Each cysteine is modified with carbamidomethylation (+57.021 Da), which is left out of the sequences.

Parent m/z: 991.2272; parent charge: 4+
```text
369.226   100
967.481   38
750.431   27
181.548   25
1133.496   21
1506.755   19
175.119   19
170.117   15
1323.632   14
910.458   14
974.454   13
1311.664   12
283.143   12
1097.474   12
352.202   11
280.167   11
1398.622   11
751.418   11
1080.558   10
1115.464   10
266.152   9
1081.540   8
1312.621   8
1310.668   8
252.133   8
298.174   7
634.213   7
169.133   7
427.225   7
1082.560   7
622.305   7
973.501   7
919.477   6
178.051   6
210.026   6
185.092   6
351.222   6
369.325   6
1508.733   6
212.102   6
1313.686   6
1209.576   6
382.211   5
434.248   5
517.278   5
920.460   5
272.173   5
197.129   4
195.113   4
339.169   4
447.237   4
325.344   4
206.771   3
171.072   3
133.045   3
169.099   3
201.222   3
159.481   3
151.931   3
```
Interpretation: GVDSDCPSTTLPPAPATSPSISTSEPVTELGCPNAVPPR (prob. 0.90)
Molecular formula: C167H269N45O62S2 | Precursor error: +1.9 ppm | Explained intensity: 60% | Bond coverage: 12 of 38 | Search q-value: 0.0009 | Protein: Mucin-5AC (MUC5AC, P98088) | Location: 4821-4859 | Order not fixed by the main ion series: G1-C6, P7-L11, P12-A14, P15-E25, P26-V27, T28-E29, P33-V36
Explained peaks: Imm-C(cam) = 133.045, internal PA = 169.099, internal PV-28 = 169.133, y1 = 175.119, internal PS = 185.092, internal PP = 195.113, internal PV = 197.129, internal PN = 212.102, internal PPA = 266.152, y2 = 272.173, internal PNA = 283.143, y3-17 = 352.202, y3 = 369.226, internal PNAV = 382.211, b6 = 634.213, y7 = 750.431, y8 = 910.458, y9 = 967.481, y10 = 1080.558, b11-18 = 1115.464, b11 = 1133.496, y12 = 1310.668, y12 isotope = 1311.664, b14 = 1398.622, y14 = 1506.755

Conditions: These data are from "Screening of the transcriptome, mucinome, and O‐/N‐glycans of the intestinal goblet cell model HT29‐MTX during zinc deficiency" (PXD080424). Sample: Homo sapiens. Cleavage enzyme: trypsin. Acquired on Orbitrap Eclipse with HCD.